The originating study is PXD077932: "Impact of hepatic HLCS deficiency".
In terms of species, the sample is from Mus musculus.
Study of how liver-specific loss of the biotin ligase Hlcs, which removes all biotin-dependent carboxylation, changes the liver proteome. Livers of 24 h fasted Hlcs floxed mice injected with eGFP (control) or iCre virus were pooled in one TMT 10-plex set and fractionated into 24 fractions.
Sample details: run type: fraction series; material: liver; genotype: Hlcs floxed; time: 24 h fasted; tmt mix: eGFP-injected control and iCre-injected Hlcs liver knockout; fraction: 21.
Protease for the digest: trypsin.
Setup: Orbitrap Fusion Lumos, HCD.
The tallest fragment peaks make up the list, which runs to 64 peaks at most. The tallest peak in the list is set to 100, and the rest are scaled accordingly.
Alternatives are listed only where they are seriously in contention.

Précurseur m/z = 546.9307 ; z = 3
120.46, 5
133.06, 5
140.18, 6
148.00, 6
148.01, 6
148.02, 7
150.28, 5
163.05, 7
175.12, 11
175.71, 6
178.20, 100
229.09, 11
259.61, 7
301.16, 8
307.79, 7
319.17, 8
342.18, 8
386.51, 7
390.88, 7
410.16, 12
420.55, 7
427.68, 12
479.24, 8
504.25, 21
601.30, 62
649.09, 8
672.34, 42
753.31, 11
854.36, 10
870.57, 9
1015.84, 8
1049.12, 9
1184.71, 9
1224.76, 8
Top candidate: NNIHC(cam)NTIAPNAGSR
Confidence: 0.99
Runners-up: n/a
Chemical formula: C65H107N25O23S; Precursor error: +0.6 ppm; Matched intensity: 46%; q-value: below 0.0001; From protein: Peroxisomal multifunctional enzyme type 2 (Hsd17b4, P51660); Position in protein: 185-199; Protein's organism: Mus musculus; Observed mass: 1637.770 Da; Order taken from the database: C5-N6, N11-A12, G13-S14
Fragment matches:
120.46, 5 "?"
133.06, 5 "?"
140.18, 6 "?"
148.00, 6 "?"
148.01, 6 "?"
148.02, 7 "?"
150.28, 5 "?"
163.05, 7 "?"
175.12, 11 "y1"
175.71, 6 "?"
178.20, 100 "?"
229.09, 11 "b2"
259.61, 7 "?"
301.16, 8 "y6++"
307.79, 7 "?"
319.17, 8 "y3"
342.18, 8 "b3"
386.51, 7 "?"
390.88, 7 "?"
410.16, 12 "?"
420.55, 7 "?"
427.68, 12 "b7++"
479.24, 8 "b4"
504.25, 21 "y5"
601.30, 62 "y6"
649.09, 8 "?"
672.34, 42 "y7"
753.31, 11 "b6"
854.36, 10 "b7"
870.57, 9 "?"
1015.84, 8 "?"
1049.12, 9 "?"
1184.71, 9 "?"
1224.76, 8 "?"